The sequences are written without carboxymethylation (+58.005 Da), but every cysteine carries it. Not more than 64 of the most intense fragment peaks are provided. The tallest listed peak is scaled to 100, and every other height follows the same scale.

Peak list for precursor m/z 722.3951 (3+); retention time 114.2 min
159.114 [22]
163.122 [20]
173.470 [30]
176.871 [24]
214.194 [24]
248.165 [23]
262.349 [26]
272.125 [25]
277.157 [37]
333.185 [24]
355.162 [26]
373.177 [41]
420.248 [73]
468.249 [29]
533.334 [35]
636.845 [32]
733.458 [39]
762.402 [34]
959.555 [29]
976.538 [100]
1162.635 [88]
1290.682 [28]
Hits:
1. DGVTLYLLQSVDQSLLTATK (99%)
Elemental formula: C96H161N23O33
Intensity explained: 75%
Bonds covered: 10 of 19
From protein: Structural maintenance of chromosomes flexible hinge domain-containing protein 1 (Smchd1, Q6P5D8)
Species: Mus musculus
Matched peaks: y2 at 248.165; y4 at 420.248; y5 at 533.334; y7 at 733.458; y9 at 976.538; y11 at 1162.635; y12 at 1290.682; b3 at 272.125; b4 at 373.177; b7 at 762.402; y12-H2O(2+) at 636.845; b4-H2O at 355.162; b5-H2O at 468.249; int LY at 277.157

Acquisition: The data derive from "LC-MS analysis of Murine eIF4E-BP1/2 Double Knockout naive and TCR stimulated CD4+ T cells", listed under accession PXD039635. The biological material was derived from Mus musculus. Proteolysis: trypsin. Run on Orbitrap Fusion.